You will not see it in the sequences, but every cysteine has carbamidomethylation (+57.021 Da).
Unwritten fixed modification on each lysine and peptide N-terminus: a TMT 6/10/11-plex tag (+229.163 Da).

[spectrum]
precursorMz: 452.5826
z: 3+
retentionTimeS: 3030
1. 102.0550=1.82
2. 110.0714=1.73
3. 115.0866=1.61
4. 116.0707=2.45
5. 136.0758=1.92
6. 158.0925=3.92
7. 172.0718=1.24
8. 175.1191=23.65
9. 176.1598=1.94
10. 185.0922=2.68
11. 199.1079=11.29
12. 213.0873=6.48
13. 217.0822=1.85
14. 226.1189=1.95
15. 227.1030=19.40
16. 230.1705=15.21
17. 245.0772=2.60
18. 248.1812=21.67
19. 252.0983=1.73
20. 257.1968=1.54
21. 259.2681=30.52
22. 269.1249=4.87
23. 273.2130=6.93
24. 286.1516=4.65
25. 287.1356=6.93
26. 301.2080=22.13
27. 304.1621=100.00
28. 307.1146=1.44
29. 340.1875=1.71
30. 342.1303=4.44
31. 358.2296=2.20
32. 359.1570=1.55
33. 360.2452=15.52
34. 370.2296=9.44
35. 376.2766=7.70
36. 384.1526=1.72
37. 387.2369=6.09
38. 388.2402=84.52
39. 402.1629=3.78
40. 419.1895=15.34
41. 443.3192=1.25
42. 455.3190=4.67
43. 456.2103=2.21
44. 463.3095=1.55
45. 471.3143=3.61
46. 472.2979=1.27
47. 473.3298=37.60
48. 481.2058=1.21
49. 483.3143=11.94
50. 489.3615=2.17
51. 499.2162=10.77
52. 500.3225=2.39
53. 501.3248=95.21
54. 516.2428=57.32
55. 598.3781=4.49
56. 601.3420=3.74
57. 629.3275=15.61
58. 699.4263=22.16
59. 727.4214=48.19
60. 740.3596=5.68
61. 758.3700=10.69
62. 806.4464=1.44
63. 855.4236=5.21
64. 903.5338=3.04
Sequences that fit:
* ASIPELPDER: 0.99
Molecular formula: C56[13C]4H99N14[15N]O20
Monoisotopic mass: 1354.7295 Da
Explained intensity: 85%
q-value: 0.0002
Protein's organism: Bacillus subtilis
Measured neutral mass: 1354.726 Da
Order taken from the database: none
Explained peaks: y2+ 304.1621, b3+ 501.3248, b2+ 388.2402, y4+ 516.2428, b5+ 727.4214, a3+ 473.3298, y1+ 175.1191, a5+ 699.4263, b1+ 301.2080, internal PE 227.1030, y5+ 629.3275, a2+ 360.2452, y3+ 419.1895, intact tag 230.1705, b3-H2O+ 483.3143, internal PE-CO 199.1079, y4-NH3+ 499.2162, y6+ 758.3700, b2-H2O+ 370.2296, a1+ 273.2130, y2-NH3+ 287.1356, internal PD 213.0873, y6-H2O+ 740.3596, y7+ 855.4236, y2-H2O+ 286.1516, b4+ 598.3781, internal PDE 342.1303, y1-NH3+ 158.0925, y3-NH3+ 402.1629, internal PD-CO 185.0922, internal DE 245.0772, internal DE-CO 217.0822, imm(E) 102.0550, internal IPE 340.1875

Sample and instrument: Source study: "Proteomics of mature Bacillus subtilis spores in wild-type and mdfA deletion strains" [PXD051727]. Derived from Bacillus subtilis PY79. Peptides were generated by digestion with trypsin. Instrument used: Orbitrap Fusion.